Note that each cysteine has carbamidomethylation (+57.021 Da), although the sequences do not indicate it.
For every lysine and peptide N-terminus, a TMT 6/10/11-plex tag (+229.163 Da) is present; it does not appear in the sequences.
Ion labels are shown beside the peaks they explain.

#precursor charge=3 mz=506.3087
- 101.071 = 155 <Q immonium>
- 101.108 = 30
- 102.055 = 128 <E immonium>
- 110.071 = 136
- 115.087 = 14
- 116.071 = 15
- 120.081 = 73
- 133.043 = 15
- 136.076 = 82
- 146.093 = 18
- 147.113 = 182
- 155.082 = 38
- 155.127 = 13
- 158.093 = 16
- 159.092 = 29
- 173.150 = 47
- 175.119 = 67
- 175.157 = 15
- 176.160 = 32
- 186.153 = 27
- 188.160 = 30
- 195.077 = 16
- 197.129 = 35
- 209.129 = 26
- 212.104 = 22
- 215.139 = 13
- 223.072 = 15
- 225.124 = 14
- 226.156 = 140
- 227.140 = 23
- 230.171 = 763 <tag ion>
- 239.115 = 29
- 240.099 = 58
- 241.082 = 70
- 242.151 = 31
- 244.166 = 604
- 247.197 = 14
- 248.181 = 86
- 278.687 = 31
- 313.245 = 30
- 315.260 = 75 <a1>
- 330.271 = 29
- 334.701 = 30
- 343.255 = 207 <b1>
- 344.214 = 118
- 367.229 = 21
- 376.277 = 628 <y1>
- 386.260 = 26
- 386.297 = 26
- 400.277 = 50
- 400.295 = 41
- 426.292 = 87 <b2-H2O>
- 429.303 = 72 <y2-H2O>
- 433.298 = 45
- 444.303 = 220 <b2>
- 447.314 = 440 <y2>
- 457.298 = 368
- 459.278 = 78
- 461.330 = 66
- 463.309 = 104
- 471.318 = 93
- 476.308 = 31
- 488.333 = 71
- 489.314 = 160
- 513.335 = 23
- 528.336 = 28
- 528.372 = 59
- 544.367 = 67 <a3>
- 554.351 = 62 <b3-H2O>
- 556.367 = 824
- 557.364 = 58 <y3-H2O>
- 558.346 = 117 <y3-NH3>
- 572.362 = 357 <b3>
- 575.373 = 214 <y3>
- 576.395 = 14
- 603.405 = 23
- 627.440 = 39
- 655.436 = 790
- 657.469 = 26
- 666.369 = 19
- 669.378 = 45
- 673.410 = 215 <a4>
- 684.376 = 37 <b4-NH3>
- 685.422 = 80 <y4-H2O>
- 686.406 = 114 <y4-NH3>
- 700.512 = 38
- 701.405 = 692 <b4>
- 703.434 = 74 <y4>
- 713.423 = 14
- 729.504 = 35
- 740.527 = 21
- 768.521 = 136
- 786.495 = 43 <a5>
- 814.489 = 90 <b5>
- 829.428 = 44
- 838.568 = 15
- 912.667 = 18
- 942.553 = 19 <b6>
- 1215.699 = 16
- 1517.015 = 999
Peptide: LTQELQQAK
P(correct): 99%
Mass error: +1.1 ppm
Explained intensity: 43%
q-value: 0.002
Protein match: Centromere protein F (CENPF, P49454)
Precursor neutral mass: 1515.904 Da

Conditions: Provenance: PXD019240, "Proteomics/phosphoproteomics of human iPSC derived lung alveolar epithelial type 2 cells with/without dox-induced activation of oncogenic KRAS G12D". The sample originates from Homo sapiens. Recorded for this sample: strain: iPSC line with NKX2-1 GFP and SFTPC tdTomato reporters; material: iPSC-derived alveolar epithelial type 2 cells; genotype: doxycycline-inducible KRAS G12D in AAVS1; extract: whole proteome; tmt mix: doxycycline vs vehicle. The digestion used trypsin. The instrument used was Q Exactive HF-X. Peaks come from MaxQuant's processed lists, in which most multiply charged fragments are given as 1+.